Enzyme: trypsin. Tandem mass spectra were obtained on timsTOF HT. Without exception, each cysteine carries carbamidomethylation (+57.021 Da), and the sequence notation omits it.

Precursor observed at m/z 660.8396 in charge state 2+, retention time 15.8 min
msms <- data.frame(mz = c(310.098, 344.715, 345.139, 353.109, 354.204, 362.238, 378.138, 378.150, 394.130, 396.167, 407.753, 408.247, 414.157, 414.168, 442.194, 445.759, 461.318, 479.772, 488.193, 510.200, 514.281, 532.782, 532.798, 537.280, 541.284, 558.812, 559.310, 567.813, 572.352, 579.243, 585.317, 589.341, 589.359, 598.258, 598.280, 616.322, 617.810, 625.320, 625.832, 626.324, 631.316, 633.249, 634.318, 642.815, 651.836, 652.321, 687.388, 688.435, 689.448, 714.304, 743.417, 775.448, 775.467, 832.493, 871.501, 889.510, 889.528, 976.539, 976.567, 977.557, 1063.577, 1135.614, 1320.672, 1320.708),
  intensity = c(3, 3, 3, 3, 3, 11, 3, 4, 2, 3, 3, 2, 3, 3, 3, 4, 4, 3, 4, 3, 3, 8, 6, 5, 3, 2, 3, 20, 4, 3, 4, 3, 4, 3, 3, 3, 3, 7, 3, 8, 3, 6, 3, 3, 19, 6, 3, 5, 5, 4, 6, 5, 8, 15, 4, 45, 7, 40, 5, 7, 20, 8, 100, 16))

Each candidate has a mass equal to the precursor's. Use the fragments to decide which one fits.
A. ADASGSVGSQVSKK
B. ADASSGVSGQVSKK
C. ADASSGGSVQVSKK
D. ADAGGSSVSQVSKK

Option C: ADASSGGSVQVSKK. Matched b and y ion counts: 8 for A, 9 for B, 12 for C and 6 for D.

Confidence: 99%
Matched peaks: 345.139 [b_4], 362.238 [y_3], 414.157 [b_5-18], 479.772 [y_10-18^2+], 558.812 [y_12-18^2+], 559.310 [y_12-18^2+ isotope], 567.813 [y_12^2+], 572.352 [y_5-17], 589.359 [y_5], 616.322 [y_13-18^2+], 625.320 [y_13^2+], 633.249 [b_8], 651.836 [precursor-18^2+], 652.321 [precursor-17^2+], 688.435 [y_6], 714.304 [b_9-18], 775.467 [y_7], 832.493 [y_8], 871.501 [y_9-18], 889.510 [y_9], 976.539 [y_10], 1063.577 [y_11], 1320.672 [precursor]